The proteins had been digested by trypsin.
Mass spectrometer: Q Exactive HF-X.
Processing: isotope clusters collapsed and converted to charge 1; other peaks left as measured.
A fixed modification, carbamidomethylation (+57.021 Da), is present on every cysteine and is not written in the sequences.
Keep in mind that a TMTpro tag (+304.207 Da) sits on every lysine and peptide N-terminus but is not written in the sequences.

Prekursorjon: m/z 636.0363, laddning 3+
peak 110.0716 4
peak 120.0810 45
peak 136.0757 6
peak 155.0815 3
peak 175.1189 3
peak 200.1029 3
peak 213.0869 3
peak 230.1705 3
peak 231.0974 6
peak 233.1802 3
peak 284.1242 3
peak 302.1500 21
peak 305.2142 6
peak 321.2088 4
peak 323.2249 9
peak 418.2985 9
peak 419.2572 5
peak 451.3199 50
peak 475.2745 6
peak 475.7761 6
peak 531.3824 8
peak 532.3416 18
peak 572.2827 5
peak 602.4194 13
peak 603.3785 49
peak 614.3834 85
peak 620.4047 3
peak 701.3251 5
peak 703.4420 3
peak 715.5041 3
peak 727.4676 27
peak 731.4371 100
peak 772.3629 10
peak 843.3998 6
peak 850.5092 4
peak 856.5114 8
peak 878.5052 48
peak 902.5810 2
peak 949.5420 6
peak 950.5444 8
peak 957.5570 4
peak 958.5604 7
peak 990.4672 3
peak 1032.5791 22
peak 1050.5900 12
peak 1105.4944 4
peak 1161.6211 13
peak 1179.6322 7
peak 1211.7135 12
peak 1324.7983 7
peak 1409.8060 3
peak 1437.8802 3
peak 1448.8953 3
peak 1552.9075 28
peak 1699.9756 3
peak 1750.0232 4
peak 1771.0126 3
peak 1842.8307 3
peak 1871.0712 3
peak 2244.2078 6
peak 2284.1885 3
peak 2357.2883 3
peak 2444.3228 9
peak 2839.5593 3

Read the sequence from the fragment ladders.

For precursor m/z 636.0363 and charge 3+: neutral mass 1905.087 Da.

The y series is read from the C-terminus and starts from water plus a proton (19.018):
y1 451.3199: +432.3021 = K(+304.21)
y2 614.3834: +163.0635 = Y
y3 727.4676: +113.0842 = L/I
y4 856.5114: +129.0438 = E
y5 957.5570: +101.0456 = T
Difference between MH+ and the last y ion: 948.54 = a gap (residues unknown)

b series read N-terminus first; origin at a proton (1.007):
b1 419.2572: +418.2499 = N with the terminal +304.21
b2 532.3416: +113.0844 = L/I
b3 603.3785: +71.0369 = A
b4 731.4371: +128.0586 = Q
b5 878.5052: +147.0681 = F
b6 949.5420: +71.0368 = A
b7 1050.5900: +101.0480 = T
b8 1179.6322: +129.0422 = E
From the final b ion to the full peptide (MH+, water subtracted): 708.45 = a gap (residues unknown)

The peptide comes out as NIAQFATELYK, calculated mass 1905.086 Da. The ladders do not distinguish L from I.

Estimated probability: 0.99
Assigned peaks: 120.08 Imm-F | 136.08 Imm-Y | 200.10 internal-AQ | 213.09 internal-TE-H2O | 231.10 internal-TE | 305.21 whole tag | 419.26 b1 | 451.32 y1 | 532.34 b2 | 603.38 b3 | 614.38 y2 | 703.44 a4 | 727.47 y3 | 731.44 b4 | 850.51 a5 | 856.51 y4 | 878.51 b5 | 949.54 b6 | 957.56 y5 | 1032.58 b7-H2O | 1050.59 b7 | 1161.62 b8-H2O | 1179.63 b8